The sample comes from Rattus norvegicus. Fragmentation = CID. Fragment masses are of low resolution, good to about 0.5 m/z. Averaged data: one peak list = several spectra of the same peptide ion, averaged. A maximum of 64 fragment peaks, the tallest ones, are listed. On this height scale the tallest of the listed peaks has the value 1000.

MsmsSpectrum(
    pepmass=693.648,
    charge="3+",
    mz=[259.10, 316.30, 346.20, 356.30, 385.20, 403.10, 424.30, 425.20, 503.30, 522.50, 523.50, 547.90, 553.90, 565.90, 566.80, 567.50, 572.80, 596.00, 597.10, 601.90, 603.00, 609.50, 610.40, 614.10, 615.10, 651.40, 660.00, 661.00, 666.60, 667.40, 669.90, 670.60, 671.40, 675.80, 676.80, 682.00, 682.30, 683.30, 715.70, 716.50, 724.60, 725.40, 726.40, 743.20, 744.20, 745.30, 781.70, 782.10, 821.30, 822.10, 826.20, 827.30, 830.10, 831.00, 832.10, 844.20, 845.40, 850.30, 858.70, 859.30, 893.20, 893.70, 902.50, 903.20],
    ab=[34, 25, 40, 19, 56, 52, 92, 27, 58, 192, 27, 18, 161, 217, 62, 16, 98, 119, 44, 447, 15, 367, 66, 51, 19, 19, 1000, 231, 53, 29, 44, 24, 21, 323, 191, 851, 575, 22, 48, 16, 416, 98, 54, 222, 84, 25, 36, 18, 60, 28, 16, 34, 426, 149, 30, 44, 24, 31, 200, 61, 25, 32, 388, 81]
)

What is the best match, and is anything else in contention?
- EM(+15.99)SGPNETSSPVSEKPSGSR | 0.99

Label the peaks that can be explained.
503.30,y5
424.30,y8(2+)
522.50,y10(2+)
565.90,y11(2+)
609.50,y12(2+)
660.00,y13(2+)
724.60,y14(2+)
830.10,y16(2+)
553.90,y16(3+)
858.70,y17(2+)
572.80,y17(3+)
601.90,y18(3+)
259.10,b2-H2O
346.20,b3-H2O
403.10,b4-H2O
743.20,b7-H2O
744.20,b7-H2O M+1

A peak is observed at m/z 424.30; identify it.
What appears at m/z 424.30 is y8(2+), namely the last 8 residues (SEKPSGSR), charge 2+.

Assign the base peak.
Peak at m/z 660.00, assigned y13(2+): the last 13 residues (TSSPVSEKPSGSR), charge 2+.

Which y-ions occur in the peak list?
y5, y8, y10, y11, y12, y13, y14, y16, y17 and y18.